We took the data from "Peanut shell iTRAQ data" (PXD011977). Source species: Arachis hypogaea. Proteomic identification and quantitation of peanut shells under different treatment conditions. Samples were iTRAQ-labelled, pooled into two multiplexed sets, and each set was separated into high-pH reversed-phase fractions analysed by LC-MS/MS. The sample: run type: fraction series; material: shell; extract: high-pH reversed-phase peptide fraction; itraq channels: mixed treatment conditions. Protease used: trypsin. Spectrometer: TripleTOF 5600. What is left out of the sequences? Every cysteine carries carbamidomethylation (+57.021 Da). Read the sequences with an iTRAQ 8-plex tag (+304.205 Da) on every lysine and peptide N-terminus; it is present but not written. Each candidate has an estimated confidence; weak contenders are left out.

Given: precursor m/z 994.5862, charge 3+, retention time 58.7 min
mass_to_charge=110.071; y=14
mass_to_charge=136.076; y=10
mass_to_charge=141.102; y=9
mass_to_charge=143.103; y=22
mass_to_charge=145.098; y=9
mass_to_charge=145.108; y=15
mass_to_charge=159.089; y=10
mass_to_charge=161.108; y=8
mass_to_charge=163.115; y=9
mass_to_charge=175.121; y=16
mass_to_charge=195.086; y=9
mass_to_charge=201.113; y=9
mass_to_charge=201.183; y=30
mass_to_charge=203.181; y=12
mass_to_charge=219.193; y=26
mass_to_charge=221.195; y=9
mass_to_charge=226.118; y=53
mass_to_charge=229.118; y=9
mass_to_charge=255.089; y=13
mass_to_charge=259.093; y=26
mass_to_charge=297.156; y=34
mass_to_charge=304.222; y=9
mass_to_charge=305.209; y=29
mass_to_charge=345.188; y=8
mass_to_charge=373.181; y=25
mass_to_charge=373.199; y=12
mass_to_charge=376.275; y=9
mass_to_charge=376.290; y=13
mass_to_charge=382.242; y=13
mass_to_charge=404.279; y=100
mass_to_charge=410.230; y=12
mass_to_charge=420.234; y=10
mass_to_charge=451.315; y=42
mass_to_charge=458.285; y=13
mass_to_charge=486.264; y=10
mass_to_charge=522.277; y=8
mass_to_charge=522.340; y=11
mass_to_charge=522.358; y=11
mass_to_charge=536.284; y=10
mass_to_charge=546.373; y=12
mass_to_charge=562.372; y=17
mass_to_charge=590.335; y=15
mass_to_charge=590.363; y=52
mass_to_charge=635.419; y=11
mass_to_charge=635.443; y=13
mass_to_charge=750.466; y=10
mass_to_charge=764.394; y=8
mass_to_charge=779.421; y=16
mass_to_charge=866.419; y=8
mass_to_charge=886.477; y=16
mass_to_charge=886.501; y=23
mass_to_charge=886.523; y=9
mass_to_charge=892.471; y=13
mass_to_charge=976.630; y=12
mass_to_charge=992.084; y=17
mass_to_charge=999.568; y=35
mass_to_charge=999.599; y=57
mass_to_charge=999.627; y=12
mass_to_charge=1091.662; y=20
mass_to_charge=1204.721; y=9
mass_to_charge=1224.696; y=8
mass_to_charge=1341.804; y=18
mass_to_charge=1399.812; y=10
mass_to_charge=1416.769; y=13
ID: VWPQAIPQFLVGHLDLLDIAK [0.99]
Modifications: only the fixed ones
Matched intensity: 42%
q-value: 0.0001
Observed mass: 2980.737 Da
Annotation: 110.071 is H immonium | 159.089 is W immonium | 297.156 is PQA internal | 376.290 is a1 | 404.279 is b1 | 451.315 is y1 | 522.358 is y2 | 562.372 is a2 | 590.363 is b2 | 635.443 is y3 | 750.466 is y4 | 886.501 is b5 | 976.630 is y6 | 992.084 is y15++ | 999.599 is b6 | 1091.662 is y7 | 1204.721 is y8 | 1224.696 is b8 | 1341.804 is y9